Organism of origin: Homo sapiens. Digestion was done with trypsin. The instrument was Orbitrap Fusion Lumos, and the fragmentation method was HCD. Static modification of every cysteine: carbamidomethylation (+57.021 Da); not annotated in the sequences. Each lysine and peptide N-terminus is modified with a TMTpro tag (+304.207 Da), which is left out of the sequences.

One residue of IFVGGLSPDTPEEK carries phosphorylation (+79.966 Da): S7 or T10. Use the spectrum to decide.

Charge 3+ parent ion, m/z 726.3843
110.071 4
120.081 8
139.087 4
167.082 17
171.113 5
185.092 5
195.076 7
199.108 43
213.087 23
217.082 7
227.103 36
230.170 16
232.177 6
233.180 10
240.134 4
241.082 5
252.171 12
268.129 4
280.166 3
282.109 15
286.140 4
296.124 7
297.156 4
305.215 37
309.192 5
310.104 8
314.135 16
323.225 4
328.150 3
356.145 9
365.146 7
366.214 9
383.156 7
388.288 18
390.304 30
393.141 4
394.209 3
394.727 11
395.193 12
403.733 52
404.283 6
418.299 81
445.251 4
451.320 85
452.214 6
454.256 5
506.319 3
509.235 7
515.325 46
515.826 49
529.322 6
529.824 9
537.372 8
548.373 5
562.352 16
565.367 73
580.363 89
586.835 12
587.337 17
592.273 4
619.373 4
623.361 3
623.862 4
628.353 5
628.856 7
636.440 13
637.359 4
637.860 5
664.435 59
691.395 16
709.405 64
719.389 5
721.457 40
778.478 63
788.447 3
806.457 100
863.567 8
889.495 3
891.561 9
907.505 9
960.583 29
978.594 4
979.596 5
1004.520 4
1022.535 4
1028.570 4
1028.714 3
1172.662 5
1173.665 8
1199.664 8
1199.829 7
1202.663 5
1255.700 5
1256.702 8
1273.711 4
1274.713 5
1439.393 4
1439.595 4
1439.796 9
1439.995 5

Localization to S7 is in line with y5^2 at 454.256, y5 at 907.505 and y6 at 1022.535; localization to T10 is not. The modification lies on S7, hence IFVGGLS[Phospho]PDTPEEK.

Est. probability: 99%
Fragment assignments: 451.320 = y1, 580.363 = y2, 709.405 = y3, 806.457 = y4, 403.733 = y4^2, 907.505 = y5, 454.256 = y5^2, 1022.535 = y6, 418.299 = b1, 565.367 = b2, 664.435 = b3, 721.457 = b4, 778.478 = b5, 891.561 = b6, 562.352 = y2-18, 691.395 = y3-18, 788.447 = y4-18, 394.727 = y4-18^2, 889.495 = y5-18, 445.251 = y5-18^2, 1004.520 = y6-18, 960.583 = b7-98, 1172.662 = b9-98, 1273.711 = b10-98, 390.304 = a1, 537.372 = a2, 636.440 = a3, 863.567 = a6, 171.113 = internal GL, 185.092 = internal PD-28, 199.108 = internal TP, 213.087 = internal PD, 217.082 = internal DT, 227.103 = internal PE, 296.124 = internal PDT-18, 314.135 = internal PDT, 328.150 = internal TPE, 356.145 = internal PEE, 120.081 = immonium F, 305.215 = tag ion, 1274.713 = b10-98+i